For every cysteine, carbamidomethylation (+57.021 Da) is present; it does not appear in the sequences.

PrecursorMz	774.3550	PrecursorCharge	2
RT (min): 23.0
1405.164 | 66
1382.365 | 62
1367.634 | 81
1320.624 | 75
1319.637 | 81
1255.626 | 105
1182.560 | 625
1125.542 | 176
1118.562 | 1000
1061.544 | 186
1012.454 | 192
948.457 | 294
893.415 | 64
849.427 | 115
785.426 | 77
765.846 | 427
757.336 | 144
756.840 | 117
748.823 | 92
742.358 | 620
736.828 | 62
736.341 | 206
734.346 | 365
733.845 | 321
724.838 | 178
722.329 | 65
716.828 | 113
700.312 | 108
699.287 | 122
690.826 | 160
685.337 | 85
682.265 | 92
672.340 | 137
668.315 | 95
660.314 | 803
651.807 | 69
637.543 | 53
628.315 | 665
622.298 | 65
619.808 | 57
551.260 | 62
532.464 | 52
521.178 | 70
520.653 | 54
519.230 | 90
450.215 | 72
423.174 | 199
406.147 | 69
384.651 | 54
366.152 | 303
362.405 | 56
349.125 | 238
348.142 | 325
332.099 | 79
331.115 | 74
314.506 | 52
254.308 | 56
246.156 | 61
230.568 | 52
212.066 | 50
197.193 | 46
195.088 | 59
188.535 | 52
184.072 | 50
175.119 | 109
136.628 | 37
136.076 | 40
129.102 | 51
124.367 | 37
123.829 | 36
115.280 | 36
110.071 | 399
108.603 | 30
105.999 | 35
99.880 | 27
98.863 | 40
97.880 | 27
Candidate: NNHGLM[+31.9898]INATGM[+15.9949]AR
Probability: 90%
PTMs: dioxidation on M6 and oxidation on M12 | Share of listed intensity explained: 68% | Bond coverage: 11 of 13 | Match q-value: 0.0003 | Neutral mass: 1546.695 Da
Fragment ions: 1118.56 y11-CH4SO | 660.31 y12++ | 628.32 y12-CH4SO++ | 1182.56 y11 | 742.36 precursor-CH4SO++ | 765.85 precursor-NH3++ | 110.07 imm(H) | 348.14 b3-H2O | 366.15 b3 | 948.46 y9-CH4SO | 349.13 b3-NH3 | 736.34 y7 | 423.17 b4 | 1012.45 y9 | 1061.54 y10-CH4SO | 1125.54 y10 | 672.34 y7-CH4SO | 699.29 b6 | 849.43 y8 | 175.12 y1 | 1255.63 y12-CH4SO | 682.27 b6-NH3 | 519.23 b5-NH3 | 785.43 y8-CH4SO | 450.22 y4 | 406.15 b4-NH3 | 622.30 y6 | 551.26 y5 | 246.16 y2 | 195.09 int(HG) | 212.07 b2-NH3

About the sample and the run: Sampled organism(s): Prevotella intermedia ATCC 25611 = DSM 20706. The sample: strain: ATCC 25611. Cleavage enzyme: trypsin. Data acquired on Orbitrap Fusion Lumos.